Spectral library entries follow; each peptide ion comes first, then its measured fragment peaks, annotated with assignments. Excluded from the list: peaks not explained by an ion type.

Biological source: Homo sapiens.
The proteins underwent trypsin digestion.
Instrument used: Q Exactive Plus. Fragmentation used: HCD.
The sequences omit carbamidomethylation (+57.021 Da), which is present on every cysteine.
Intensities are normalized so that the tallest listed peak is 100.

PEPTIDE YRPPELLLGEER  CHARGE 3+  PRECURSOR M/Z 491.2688
[136.076,16.61] [immonium Y], [175.119,23.71] [y1], [199.181,15.51] [int(LL-CO)], [227.176,8.35] [int(LL)], [287.134,5.34] [y2-NH3],
[302.158,9.88] [y5^2], [304.162,28.90] [y2], [320.171,9.17] [b2], [322.164,8.11] [b5^2], [378.707,8.33] [b6^2],
[433.205,5.68] [y3], [435.250,22.98] [b7^2], [603.310,100.00] [y5], [615.323,8.05] [a5], [643.318,63.37] [b5],
[716.398,24.04] [y6], [728.410,10.11] [a6], [756.402,87.98] [b6], [829.484,5.82] [y7], [841.498,12.70] [a7],
[869.486,53.95] [b7]
How sure: 99%

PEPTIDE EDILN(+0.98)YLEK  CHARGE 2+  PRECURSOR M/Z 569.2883
[129.102,37.08] [y1-H2O], [130.087,7.81] [y1-NH3], [136.076,16.00] [immonium Y], [147.113,18.73] [y1], [199.181,6.77] [int(IL-CO)],
[217.082,8.89] [a2], [227.066,20.69] [b2-H2O], [227.176,3.52] [int(IL)], [243.134,5.56] [int(LE)], [245.077,43.48] [b2],
[251.103,4.64] [int(N(+0.98)Y-CO)], [258.145,15.99] [y2-H2O], [276.155,18.07] [y2], [279.098,10.13] [int(N(+0.98)Y)], [340.151,7.45] [b3-H2O],
[358.160,12.32] [b3], [389.240,19.60] [y3], [392.182,9.36] [int(LN(+0.98)Y)], [453.237,3.40] [b4-H2O], [521.224,7.09] [int(N(+0.98)YLE)],
[552.305,29.69] [y4], [649.324,3.92] [y5-H2O], [667.329,100.00] [y5], [762.407,4.42] [y6-H2O], [780.412,71.83] [y6],
[893.497,18.02] [y7], [1008.515,4.86] [y8]
How sure: 99%

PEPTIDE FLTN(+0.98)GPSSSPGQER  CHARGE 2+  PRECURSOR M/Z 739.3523
[120.081,41.60] [immonium F], [155.081,5.75] [int(GP)], [175.120,14.81] [y1], [185.092,4.42] [int(PS)], [217.082,6.11] [int(TN(+0.98))],
[233.165,79.30] [a2], [261.160,54.10] [b2], [272.124,16.33] [int(PSS)], [274.104,9.80] [int(TN(+0.98)G)], [362.204,6.62] [b3],
[459.223,4.87] [b4-H2O], [472.728,18.43] [y9^2], [477.236,13.02] [b4], [489.243,4.82] [y4], [492.234,5.03] [y10-H2O^2],
[501.238,13.64] [y10^2], [516.244,4.98] [b5-H2O], [534.257,13.59] [b5], [569.265,4.73] [y5-NH3], [586.295,66.60] [y5],
[600.269,10.27] [y12-H2O^2], [609.277,14.88] [y12^2], [656.814,4.74] [y13-H2O^2], [673.324,37.65] [y6], [730.347,18.14] [parent-H2O^2],
[760.359,26.76] [y7], [805.374,36.79] [b8], [847.393,15.56] [y8], [944.444,76.56] [y9], [983.450,6.18] [y10-H2O],
[1001.463,100.00] [y10], [1116.487,40.94] [y11], [1199.537,5.60] [y12-H2O], [1217.540,54.49] [y12]
How sure: 99%

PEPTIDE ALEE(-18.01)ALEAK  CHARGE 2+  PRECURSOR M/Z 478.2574
[129.102,21.91] [y1-H2O], [130.086,7.68] [y1-NH3], [147.113,11.99] [y1], [157.133,100.00] [a2], [185.129,21.28] [b2],
[201.123,4.80] [y2-NH3], [218.150,25.76] [y2], [243.136,4.91] [int(LE)], [312.119,5.00] [int(EE(-18.01)A)], [314.175,4.00] [b3],
[329.181,9.89] [y3-H2O], [347.194,9.52] [y3], [397.209,6.31] [a4], [425.203,10.10] [b4], [442.738,7.42] [y8^2],
[460.278,5.01] [y4], [496.242,4.16] [b5], [531.313,4.89] [y5], [642.347,13.48] [y6], [753.377,24.23] [y7-H2O],
[771.388,80.52] [y7]
How sure: 90%